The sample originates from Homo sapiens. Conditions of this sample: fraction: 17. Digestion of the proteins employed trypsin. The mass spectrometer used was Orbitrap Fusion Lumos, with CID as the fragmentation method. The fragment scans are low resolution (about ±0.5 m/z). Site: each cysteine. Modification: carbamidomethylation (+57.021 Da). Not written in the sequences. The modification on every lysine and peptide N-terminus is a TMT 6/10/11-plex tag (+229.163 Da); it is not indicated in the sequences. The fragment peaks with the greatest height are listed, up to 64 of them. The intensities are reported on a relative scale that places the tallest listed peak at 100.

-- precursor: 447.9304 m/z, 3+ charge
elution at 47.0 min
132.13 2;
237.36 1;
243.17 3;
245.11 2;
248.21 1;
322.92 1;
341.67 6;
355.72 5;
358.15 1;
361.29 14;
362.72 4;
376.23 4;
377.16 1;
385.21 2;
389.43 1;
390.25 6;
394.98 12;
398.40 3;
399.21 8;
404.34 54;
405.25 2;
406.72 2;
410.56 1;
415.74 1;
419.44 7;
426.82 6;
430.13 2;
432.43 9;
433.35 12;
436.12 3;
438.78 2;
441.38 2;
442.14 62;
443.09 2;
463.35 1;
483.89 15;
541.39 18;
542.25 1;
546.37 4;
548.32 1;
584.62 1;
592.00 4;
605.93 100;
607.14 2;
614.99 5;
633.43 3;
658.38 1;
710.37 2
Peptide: KHLEDEL - 98%
Modifications: only the fixed ones; From protein: Thioredoxin domain-containing protein 12 (TXNDC12, O95881); Protein positions: 166-172; Species: Homo sapiens; Order not shown by the fragments: K1-H2
Assigned peaks:
132.13 2 "n/a";
237.36 1 "n/a";
243.17 3 "y2-H2O";
245.11 2 "n/a";
248.21 1 "n/a";
322.92 1 "n/a";
341.67 6 "n/a";
355.72 5 "n/a";
358.15 1 "n/a";
361.29 14 "b5^3";
362.72 4 "b2^2";
376.23 4 "y3";
377.16 1 "n/a";
385.21 2 "n/a";
389.43 1 "n/a";
390.25 6 "n/a";
394.98 12 "n/a";
398.40 3 "n/a";
399.21 8 "n/a";
404.34 54 "b6^3";
405.25 2 "n/a";
406.72 2 "n/a";
410.56 1 "n/a";
415.74 1 "n/a";
419.44 7 "b3^2";
426.82 6 "n/a";
430.13 2 "n/a";
432.43 9 "n/a";
433.35 12 "n/a";
436.12 3 "n/a";
438.78 2 "n/a";
441.38 2 "n/a";
442.14 62 "prec-H2O^3";
443.09 2 "n/a";
463.35 1 "n/a";
483.89 15 "b4^2";
541.39 18 "b5^2";
542.25 1 "n/a";
546.37 4 "n/a";
548.32 1 "n/a";
584.62 1 "n/a";
592.00 4 "n/a";
605.93 100 "b6^2";
607.14 2 "n/a";
614.99 5 "n/a";
633.43 3 "n/a";
658.38 1 "n/a";
710.37 2 "n/a"